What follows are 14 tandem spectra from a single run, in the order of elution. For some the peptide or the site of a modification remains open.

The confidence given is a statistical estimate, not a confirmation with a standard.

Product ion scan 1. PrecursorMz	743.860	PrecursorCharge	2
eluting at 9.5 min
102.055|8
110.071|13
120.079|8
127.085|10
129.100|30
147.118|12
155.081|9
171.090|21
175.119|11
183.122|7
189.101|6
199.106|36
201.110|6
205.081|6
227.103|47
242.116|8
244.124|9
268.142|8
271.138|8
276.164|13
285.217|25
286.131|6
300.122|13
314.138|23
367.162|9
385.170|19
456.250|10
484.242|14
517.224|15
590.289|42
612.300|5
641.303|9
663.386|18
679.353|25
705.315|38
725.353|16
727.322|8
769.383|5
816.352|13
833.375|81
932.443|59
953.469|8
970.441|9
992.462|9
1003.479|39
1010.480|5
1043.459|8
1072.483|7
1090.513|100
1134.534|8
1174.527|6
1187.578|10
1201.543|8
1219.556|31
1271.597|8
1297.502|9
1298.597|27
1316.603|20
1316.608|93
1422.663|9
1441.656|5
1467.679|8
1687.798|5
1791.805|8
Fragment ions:
y10	1090.513
y12	1316.608
y7	833.375
y8	932.443
PE internal	227.103
y5	590.289
y9	1003.479
y6	705.315
PE-CO internal	199.106
y11	1219.556
y12-H2O	1298.597
PESA internal	385.170
b5	484.242
y7-NH3	816.352
y2	276.164
y1	175.119
y11-H2O	1201.543
immonium E	102.055
PESAVQ internal	612.300
First choice: GLPESAVQDGQETR, probability 99%
Cleavages seen: 10 of 13 | Neutral mass: 1485.705 Da

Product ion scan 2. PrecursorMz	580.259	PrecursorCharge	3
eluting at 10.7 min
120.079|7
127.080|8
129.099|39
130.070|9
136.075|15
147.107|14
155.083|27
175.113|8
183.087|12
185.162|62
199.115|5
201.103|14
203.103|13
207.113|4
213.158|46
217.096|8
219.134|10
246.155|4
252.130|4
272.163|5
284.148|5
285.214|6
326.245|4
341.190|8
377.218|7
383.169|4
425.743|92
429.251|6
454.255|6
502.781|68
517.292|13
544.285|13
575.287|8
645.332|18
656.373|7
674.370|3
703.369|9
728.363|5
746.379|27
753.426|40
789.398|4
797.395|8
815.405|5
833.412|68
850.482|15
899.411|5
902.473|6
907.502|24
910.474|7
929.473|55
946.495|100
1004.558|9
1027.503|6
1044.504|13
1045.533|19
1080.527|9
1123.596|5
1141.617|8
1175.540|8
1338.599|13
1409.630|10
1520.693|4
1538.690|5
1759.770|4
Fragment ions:
y8	929.473
immonium Y	136.075
y9	1044.504
y11	1338.599
y12	1409.630
y6	703.369
y5	575.287
y10	1175.540
y13	1538.690
y7-NH3	815.405
y2	246.155
y13-H2O	1520.693
First choice: EAEAYMDPEKAEEAR, probability 90%
Cleavages seen: 9 of 14 | Neutral mass: 1737.755 Da

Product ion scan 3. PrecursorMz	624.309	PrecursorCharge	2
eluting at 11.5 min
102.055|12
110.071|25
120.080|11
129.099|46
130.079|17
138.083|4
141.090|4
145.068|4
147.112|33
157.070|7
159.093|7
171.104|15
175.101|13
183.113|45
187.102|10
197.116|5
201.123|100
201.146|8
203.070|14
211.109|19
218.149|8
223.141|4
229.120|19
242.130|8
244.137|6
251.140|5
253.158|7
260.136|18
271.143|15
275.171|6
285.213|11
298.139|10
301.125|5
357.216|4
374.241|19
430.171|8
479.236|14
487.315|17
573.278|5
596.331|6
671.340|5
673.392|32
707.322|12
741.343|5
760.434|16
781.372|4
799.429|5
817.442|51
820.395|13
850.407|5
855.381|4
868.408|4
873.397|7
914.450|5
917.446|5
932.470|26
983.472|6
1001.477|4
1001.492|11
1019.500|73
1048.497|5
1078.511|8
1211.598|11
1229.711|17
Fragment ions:
a2	201.123
y10	1019.500
y8	817.442
y1	147.112
y6	673.392
y9	932.470
b2-H2O	211.109
y3	374.241
b2	229.120
y4	487.315
y7	760.434
a1	102.055
y10-H2O	1001.492
b3-H2O	298.139
y8-H2O	799.429
y9-H2O	914.450
y3-NH3	357.216
First choice: EVSDGSGEINIK, probability 99%
Cleavages seen: 8 of 11 | Neutral mass: 1246.603 Da

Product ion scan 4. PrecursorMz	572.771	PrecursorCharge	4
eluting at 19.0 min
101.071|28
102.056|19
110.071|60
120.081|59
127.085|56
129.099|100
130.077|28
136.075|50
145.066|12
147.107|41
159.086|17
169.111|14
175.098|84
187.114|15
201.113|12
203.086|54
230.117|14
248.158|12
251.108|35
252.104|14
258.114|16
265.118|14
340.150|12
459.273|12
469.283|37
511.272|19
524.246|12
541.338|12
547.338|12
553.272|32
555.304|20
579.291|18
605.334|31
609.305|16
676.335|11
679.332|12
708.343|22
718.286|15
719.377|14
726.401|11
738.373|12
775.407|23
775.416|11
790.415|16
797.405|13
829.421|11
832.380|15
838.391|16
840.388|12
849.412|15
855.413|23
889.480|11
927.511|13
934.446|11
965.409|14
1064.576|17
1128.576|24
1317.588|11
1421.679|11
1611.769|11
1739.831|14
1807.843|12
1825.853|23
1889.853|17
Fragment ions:
immonium H	110.071
b2	203.086
immonium E	102.056
y18	1889.853
First choice: AMVPSGASTGIHEALEM[Oxidation]RDGDK, probability 60%; else something else, probability 40%
Neutral mass: 2287.055 Da

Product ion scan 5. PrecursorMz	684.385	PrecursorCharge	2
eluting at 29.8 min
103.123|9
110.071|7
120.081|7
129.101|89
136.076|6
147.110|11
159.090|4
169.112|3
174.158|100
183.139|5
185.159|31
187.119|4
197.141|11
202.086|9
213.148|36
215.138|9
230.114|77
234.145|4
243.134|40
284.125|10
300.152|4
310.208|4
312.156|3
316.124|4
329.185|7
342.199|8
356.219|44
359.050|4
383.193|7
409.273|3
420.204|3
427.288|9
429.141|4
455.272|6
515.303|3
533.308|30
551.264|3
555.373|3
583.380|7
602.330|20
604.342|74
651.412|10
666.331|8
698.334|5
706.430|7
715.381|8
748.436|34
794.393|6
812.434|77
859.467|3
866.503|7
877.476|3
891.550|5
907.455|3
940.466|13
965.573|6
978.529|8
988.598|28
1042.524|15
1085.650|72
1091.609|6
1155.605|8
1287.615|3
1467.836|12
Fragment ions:
y1-H2O	129.101
y7	812.434
y7-CH4SO	748.436
y9	1042.524
y1	147.110
b4	427.288
y10	1155.605
y9-CH4SO	978.529
y6	715.381
y10-CH4SO	1091.609
y8-CH4SO	877.476
First choice: VLLTEPPM[Oxidation]NPIK, probability 90%
Cleavages seen: 6 of 11 | Neutral mass: 1366.755 Da

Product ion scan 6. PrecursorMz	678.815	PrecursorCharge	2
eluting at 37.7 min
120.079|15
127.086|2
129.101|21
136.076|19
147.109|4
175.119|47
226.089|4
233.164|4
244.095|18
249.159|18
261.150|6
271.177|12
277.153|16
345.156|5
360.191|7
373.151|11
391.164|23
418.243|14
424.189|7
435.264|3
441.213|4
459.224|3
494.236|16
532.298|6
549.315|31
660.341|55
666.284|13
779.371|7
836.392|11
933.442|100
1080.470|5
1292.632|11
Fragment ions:
y9	933.442
y1	175.119
immonium Y	136.076
a2	249.159
y4	494.236
b2	277.153
immonium F	120.079
y6	666.284
y8	836.392
b3	424.189
b3-CH4SO	360.191
y7	779.371
y10	1080.470
First choice: YLM[Oxidation]PGLGDFGDR, probability 99%
Cleavages seen: 7 of 11 | Neutral mass: 1355.615 Da

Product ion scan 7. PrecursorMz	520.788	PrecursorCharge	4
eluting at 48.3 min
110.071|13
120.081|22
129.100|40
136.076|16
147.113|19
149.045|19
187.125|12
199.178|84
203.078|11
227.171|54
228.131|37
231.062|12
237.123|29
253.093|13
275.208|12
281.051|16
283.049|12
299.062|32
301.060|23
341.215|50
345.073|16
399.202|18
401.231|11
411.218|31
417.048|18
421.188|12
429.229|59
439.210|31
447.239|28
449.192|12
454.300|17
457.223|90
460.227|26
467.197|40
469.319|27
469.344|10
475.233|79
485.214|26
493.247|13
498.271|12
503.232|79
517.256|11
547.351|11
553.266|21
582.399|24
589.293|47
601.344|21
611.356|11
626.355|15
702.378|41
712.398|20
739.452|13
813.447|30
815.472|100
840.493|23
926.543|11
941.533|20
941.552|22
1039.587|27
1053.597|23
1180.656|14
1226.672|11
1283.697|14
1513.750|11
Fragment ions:
y7	813.447
b10	1039.587
b4	469.319
b5	582.399
y6	712.398
y1	147.113
y3	399.202
immonium H	110.071
y4	498.271
y5	611.356
y8	926.543
First choice: KLNLILDDGGDLTTLVHDK, probability 90%
Cleavages seen: 10 of 18 | Neutral mass: 2079.123 Da

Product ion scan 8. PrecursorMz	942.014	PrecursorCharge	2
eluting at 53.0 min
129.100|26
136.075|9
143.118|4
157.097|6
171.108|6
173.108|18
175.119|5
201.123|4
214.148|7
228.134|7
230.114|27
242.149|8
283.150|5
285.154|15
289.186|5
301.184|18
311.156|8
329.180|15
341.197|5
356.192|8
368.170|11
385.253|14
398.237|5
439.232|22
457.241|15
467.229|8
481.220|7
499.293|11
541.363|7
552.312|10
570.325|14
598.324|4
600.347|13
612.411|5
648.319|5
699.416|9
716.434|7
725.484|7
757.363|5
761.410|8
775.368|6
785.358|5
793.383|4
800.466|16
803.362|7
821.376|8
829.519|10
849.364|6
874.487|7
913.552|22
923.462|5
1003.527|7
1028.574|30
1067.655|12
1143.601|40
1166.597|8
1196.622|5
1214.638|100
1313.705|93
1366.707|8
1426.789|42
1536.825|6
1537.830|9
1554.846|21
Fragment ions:
y11	1214.638
y12	1313.705
y13	1426.789
y10	1143.601
y9	1028.574
b3	230.114
y8	913.552
b5-H2O	439.232
y14	1554.846
a4	301.184
y7	800.466
GVQ internal	285.154
b4	329.180
b5	457.241
y3	385.253
b6	570.325
y5	600.347
y4	499.293
b6-H2O	552.312
y14-NH3	1537.830
y6	699.416
QI internal	242.149
b12-H2O	1166.597
AGVQ internal	356.192
VQ internal	228.134
GV internal	157.097
y14-H2O	1536.825
GVQI internal	398.237
y1	175.119
y11-H2O	1196.622
TV internal	201.123
First choice: TAGVQIVADDLTVTNPLR, probability 99%
Cleavages seen: 14 of 17 | Neutral mass: 1882.013 Da

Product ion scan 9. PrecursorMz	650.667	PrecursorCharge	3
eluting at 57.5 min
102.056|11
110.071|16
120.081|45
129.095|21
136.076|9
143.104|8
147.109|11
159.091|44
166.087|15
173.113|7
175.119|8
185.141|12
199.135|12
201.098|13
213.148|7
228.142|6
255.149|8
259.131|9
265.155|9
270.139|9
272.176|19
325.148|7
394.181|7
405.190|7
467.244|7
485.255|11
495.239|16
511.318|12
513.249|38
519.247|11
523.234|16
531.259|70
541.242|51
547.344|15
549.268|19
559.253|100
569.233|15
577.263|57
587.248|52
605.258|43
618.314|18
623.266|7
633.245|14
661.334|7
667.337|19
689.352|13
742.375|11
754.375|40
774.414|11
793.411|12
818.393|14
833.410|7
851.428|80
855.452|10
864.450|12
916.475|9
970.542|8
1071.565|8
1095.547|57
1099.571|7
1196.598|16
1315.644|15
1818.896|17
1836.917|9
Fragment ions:
y7	851.428
y9	1095.547
immonium F	120.081
immonium W	159.091
y6	754.375
y5	667.337
y15-H2O	1818.896
y10	1196.598
immonium H	110.071
y11-H2O	1315.644
immonium E	102.056
b7	855.452
y15	1836.917
immonium Y	136.076
y1	175.119
b9	1099.571
y7-H2O	833.410
First choice: IGWFLHTPFPSSEIYR, probability 85%; else LGWFLHTPFPSSEIYR, probability 5%
Leucine and isoleucine cannot be told apart here.
Cleavages seen: 7 of 15 | Neutral mass: 1948.979 Da

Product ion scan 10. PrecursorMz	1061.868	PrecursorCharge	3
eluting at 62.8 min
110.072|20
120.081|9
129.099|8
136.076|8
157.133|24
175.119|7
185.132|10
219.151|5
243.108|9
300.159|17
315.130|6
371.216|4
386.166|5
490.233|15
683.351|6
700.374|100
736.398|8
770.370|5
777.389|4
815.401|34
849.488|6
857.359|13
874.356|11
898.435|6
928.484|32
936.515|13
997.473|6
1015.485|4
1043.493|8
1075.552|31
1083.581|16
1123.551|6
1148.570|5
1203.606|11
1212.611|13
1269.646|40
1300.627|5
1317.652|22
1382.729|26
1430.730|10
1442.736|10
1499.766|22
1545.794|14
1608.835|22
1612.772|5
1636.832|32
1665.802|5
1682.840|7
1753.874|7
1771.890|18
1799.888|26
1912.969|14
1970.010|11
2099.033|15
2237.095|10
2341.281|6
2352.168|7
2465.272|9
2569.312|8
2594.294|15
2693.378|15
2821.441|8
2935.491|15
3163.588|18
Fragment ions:
y6	700.374
y7	815.401
y8	928.484
y9	1075.552
a2	157.133
y11	1317.652
immonium H	110.072
b3	300.159
y4	490.233
y10	1203.606
y12	1430.730
y27^2	1442.736
NQ internal	243.108
immonium F	120.081
immonium Y	136.076
y1	175.119
b18	1753.874
b23-NH3	2352.168
y6-NH3	683.351
DAGA internal	315.130
b10	898.435
y11-NH3	1300.627
b12	1148.570
b9	770.370
First choice: AIDAGADGVQIHSANGYLLNQFLDPISNNR, probability 90%
Cleavages seen: 13 of 29 | Neutral mass: 3182.582 Da

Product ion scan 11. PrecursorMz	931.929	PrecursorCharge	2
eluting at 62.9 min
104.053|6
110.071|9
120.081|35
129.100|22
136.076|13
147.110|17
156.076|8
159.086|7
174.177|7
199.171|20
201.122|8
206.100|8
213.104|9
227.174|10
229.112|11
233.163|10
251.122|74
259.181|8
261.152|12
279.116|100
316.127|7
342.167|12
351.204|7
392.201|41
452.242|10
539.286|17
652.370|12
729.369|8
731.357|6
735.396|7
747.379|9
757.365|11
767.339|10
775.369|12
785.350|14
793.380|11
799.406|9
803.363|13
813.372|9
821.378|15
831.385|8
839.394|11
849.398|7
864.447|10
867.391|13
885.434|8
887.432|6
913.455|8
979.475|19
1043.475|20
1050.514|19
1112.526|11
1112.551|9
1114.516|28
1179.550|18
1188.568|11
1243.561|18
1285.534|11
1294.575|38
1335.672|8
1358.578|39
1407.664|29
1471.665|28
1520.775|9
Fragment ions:
b2	279.116
a2	251.122
b3	392.201
y12	1358.578
immonium F	120.081
y13-CH4SO	1407.664
y13	1471.665
y10	1114.516
y9	1043.475
y10-CH4SO	1050.514
y9-CH4SO	979.475
y11-CH4SO	1179.550
y11	1243.561
y5	539.286
y1	147.110
y6	652.370
y8-CH4SO	864.447
IL internal	227.174
y7	799.406
LS internal	201.122
y3	351.204
immonium M	104.053
b6-H2O	731.357
First choice: MFILDEADEM[Oxidation]LSTGFK, probability 99%
Cleavages seen: 11 of 15 | Neutral mass: 1861.843 Da

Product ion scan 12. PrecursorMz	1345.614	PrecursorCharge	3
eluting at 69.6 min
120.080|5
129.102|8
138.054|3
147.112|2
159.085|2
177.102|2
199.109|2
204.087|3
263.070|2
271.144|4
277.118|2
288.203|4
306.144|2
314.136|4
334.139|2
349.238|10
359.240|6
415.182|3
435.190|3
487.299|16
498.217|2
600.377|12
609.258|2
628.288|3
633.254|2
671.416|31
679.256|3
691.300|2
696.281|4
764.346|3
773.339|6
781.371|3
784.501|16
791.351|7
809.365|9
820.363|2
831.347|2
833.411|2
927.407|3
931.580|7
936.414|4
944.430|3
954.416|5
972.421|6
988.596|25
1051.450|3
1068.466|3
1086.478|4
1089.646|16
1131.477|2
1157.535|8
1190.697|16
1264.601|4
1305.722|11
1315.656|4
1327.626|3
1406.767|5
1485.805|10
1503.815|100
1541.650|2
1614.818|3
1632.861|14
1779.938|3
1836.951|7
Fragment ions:
y14	1503.815
y6	671.416
y9	988.596
y4	487.299
y7	784.501
y10	1089.646
y11	1190.697
y15	1632.861
y5	600.377
y12	1305.722
y14-H2O	1485.805
b7	809.365
b7-H2O	791.351
y8	931.580
y17	1836.951
y3	359.240
b8	972.421
y13	1406.767
immonium F	120.080
b8-H2O	954.416
b6	696.281
PTD internal	314.136
b9	1086.478
y2	288.203
b4-H2O	435.190
b6-NH3	679.256
PTDT internal	415.182
y15-H2O	1614.818
a7	781.371
b9-H2O	1068.466
y16	1779.938
a8	944.430
PT internal	199.109
b3-H2O	334.139
TGF internal	306.144
FE internal	277.118
M[Oxidation]D internal	263.070
First choice: YSTTENLYNADESSM[Oxidation]DM[Oxidation]LTGFEPTDTTGFIAIQAIR, probability 99%
Cleavages seen: 20 of 35 | Neutral mass: 4033.820 Da

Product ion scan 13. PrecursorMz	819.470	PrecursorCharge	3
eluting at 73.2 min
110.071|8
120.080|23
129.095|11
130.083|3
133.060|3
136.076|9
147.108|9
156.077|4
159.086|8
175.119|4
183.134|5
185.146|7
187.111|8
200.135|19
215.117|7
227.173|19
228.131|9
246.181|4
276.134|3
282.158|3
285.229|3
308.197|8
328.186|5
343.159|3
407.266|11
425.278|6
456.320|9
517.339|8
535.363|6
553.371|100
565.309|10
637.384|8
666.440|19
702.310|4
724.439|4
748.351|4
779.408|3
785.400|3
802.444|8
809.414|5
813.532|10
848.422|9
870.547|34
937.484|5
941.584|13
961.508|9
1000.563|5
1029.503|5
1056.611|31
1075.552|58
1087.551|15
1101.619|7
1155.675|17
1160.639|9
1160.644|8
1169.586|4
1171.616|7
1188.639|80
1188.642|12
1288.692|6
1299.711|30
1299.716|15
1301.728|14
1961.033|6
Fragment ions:
y5	553.371
b11	1188.639
b10	1075.552
y8	870.547
y10	1056.611
immonium F	120.080
y11	1155.675
b12	1301.728
y9	941.584
y7^2	407.266
b5	565.309
y7	813.532
y4	456.320
b2	228.131
immonium H	110.071
a11	1160.644
LPP internal	308.197
b11-NH3	1171.616
IVD internal	328.186
y2	246.181
AGF internal	276.134
VDAG internal	343.159
First choice: NISIHPLNEGLIVDAGFLPPLVK, probability 99%
Cleavages seen: 12 of 22 | Neutral mass: 2455.388 Da

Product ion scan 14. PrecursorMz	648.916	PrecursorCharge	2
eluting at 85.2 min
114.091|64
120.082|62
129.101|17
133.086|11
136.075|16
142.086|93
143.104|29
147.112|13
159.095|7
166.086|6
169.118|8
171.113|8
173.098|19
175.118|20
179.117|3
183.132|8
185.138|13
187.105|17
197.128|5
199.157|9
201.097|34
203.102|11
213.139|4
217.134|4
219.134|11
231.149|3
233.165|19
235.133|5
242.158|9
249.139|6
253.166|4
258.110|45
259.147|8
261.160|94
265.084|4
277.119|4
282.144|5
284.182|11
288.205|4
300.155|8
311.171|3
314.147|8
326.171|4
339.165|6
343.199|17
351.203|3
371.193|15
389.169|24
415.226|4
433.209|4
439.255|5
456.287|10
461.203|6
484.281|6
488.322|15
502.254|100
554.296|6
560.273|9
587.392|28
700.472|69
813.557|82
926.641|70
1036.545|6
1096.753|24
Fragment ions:
y7	813.557
y8	926.641
y6	700.472
b3	258.110
y5	587.392
y10	1096.753
y1	175.118
a4	343.199
b4	371.193
y4	488.322
a5	456.287
EGL internal	300.155
b5	484.281
EGL-H2O internal	282.144
y2	288.205
First choice: AEGLLILVSIIR, probability 98%
Cleavages seen: 9 of 11 | Neutral mass: 1295.817 Da

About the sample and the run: Digestion of the proteins employed trypsin.